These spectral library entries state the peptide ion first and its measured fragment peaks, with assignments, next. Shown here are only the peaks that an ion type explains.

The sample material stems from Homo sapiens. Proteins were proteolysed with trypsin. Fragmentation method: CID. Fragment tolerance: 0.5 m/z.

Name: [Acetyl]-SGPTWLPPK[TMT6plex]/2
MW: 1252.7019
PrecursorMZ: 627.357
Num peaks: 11
553.2 13 b5-H2O
554.3 3 b5-H2O M+1
563.0 3 y8^2
570.4 100 y3
571.5 25 y3 M+1
618.5 4 p-H2O^2
666.2 4 b6-H2O
667.2 1 b6-H2O M+1
683.4 16 y4
684.3 70 b6
685.2 19 b6 M+1
Est. probability: 99%

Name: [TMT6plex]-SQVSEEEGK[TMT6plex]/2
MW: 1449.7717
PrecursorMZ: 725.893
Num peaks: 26
289.3 5 a1
317.2 11 b1
376.4 8 y1
427.2 4 b2-H2O
433.3 44 y2
434.2 5 y2 M+1
445.3 28 b2
516.3 14 a3
544.4 29 b3
562.3 26 y3
631.3 13 b4
673.2 6 y4-H2O
691.3 24 y4
717.0 100 p-H2O^2
760.3 18 b5
820.4 11 y5
889.3 24 b6
907.4 44 y6
908.5 10 y6 M+1
1006.5 19 y7
1007.5 5 y7 M+1
1018.5 28 b7
1019.6 10 b7 M+1
1075.4 6 b8
1117.6 6 y8-NH3
1134.5 8 y8
Est. probability: 99%